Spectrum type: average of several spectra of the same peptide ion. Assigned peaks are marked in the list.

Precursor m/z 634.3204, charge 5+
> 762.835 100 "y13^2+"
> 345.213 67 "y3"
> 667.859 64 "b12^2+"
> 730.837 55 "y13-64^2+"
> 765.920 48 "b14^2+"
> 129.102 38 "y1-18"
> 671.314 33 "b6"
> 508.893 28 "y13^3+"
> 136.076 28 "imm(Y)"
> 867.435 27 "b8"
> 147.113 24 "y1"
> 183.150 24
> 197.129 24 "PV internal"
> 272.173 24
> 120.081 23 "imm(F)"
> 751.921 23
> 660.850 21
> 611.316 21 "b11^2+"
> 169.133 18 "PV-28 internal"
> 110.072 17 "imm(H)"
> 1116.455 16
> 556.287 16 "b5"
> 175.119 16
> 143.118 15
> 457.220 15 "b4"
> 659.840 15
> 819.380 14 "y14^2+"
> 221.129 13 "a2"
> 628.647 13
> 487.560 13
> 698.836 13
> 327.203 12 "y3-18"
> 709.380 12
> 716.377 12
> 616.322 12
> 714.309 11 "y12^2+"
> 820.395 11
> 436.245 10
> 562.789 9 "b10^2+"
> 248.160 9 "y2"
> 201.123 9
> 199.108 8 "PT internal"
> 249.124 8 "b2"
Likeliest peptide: TFAHVDPVKEPIPVIPTC[+57.0215]HYM[+15.9949]M[+15.9949]GGIPTK - firm, 99%
Mods: carbamidomethylation on C18, oxidation on M21 and oxidation on M22; Theoretical neutral mass: 3166.5654 Da; Share of listed intensity explained: 74%; Cleavages seen: 14 of 27; Protein match: Succinate dehydrogenase flavoprotein subunit (sdhA, P0AC41); Protein positions: 336-363

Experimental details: This one is from Escherichia coli. Fragmentation was carried out by HCD.